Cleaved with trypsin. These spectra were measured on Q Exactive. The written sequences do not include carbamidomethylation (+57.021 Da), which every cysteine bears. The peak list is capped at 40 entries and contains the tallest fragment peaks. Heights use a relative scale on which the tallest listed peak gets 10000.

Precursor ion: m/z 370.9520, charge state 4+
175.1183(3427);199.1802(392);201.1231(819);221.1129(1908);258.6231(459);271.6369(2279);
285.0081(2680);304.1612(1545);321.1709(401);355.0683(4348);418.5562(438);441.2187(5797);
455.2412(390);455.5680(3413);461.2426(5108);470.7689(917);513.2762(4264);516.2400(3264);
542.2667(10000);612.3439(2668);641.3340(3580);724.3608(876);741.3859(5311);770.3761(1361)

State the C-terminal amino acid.
Arginine (R)

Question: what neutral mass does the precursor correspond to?
1479.779 Da, calculated as (m/z − 1.00728) × 4.

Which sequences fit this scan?
VQRVEVEVTHER
Chance of being right: 99%

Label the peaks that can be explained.
175.1183 (y1 +R); 304.1612 (y2 +E); 441.2187 (y3 +H); 221.1129 (y3^2); 542.2667 (y4 +T); 271.6369 (y4^2); 641.3340 (y5 +V); 321.1709 (y5^2); 770.3761 (y6 +E); 418.5562 (y10^3); 461.2426 (y11^3 +Q); 612.3439 (b5); 201.1231 (VT internal); 513.2762 (QRVE internal)